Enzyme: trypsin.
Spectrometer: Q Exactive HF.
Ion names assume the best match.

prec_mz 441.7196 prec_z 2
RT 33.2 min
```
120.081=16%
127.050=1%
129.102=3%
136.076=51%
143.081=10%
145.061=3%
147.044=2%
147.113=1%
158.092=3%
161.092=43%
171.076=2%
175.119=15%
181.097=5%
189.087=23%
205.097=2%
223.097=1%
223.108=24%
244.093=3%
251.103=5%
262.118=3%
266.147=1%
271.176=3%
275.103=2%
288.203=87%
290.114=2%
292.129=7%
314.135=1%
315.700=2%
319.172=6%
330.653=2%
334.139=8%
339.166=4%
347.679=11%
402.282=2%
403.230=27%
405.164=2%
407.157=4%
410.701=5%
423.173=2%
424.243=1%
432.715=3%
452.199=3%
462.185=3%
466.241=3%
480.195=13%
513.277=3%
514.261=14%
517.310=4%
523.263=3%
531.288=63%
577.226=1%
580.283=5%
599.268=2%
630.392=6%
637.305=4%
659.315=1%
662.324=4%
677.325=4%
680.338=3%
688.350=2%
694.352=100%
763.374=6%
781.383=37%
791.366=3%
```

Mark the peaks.
175.12 y1 +R
288.20 y2 +L
403.23 y3 +D
531.29 y4 +Q
266.15 y4²⁺
694.35 y5 +Y
347.68 y5²⁺
781.38 y6 +S
189.09 b2 +TS
158.09 y1-NH3
271.18 y2-NH3
513.28 y4-H2O
514.26 y4-NH3
677.33 y5-NH3
339.17 y5-NH3²⁺
763.37 y6-H2O
171.08 b2-H2O
334.14 b3-H2O
577.23 b5-H2O
161.09 a2
432.72 precursor-H2O²⁺
223.11 internal SY-CO
244.09 internal QD
251.10 internal SY
292.13 internal YQ
407.16 internal YQD
136.08 Y immonium

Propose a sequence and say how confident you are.
TSYQDLR - confident, 99%
Probable second peptide in the scan: HGGGGGGFGGGGFGSR [z=3] - y3 319.17, b6 423.17, y4 466.24, b7 480.20, y5 523.26, y6 580.28, y7 637.31